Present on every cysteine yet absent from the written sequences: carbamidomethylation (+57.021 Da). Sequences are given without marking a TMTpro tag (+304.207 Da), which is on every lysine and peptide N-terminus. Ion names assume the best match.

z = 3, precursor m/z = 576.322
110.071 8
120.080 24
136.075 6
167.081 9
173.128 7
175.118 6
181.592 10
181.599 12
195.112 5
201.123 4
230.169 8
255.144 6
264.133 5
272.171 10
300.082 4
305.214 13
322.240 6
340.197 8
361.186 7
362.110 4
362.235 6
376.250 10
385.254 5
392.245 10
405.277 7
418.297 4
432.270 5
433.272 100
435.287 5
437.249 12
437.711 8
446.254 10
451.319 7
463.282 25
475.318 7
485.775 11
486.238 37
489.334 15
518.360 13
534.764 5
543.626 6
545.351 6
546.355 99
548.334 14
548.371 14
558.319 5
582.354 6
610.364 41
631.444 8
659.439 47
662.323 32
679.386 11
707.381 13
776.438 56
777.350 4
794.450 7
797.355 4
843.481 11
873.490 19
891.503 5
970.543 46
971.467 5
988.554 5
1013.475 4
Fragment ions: 175.118 y1 +R | 272.171 y2 +P | 385.254 y3 +L | 610.364 y5 +PQ | 437.711 y7++ +PS(+79.97) | 971.467 y8 +P | 486.238 y8++ | 534.764 y9++ +P | 433.272 b1 +Q | 546.355 b2 +L | 659.439 b3 +L | 255.144 y2-NH3 | 679.386 y6-H3PO4 | 340.197 y6-H3PO4++ | 776.438 y7-H3PO4 | 873.490 y8-H3PO4 | 437.249 y8-H3PO4++ | 970.543 y9-H3PO4 | 485.775 y9-H3PO4++ | 405.277 a1 | 518.360 a2 | 631.444 a3 | 195.112 int PP | 362.110 int PPS(+79.97) | 305.214 intact tag
Sequence: QLLPPPS(+79.97)PQLPR
Confidence in the match: 0.99
Mods: phosphorylation on S7
Backbone bonds with an ion: 9 of 11
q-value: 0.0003
Organism: Mus musculus
Observed mass: 1725.944 Da
Residues whose order the peaks leave open: P6-S7, P8-Q9

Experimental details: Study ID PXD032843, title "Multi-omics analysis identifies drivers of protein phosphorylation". The analysed material came from Mus musculus. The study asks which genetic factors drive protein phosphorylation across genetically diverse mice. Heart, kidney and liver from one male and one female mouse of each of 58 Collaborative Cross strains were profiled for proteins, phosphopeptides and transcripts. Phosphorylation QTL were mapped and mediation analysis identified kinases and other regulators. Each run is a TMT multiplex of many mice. Conditions of this sample: strain: Collaborative Cross strains (mixed in multiplex); material: heart; treatment: fasted 6 hours; extract: Fe-NTA phosphopeptide enrichment; multiplexed samples: male and female mice of 58 Collaborative Cross strains plus pooled reference. The enzyme used for digestion was trypsin. Fragmentation used: HCD.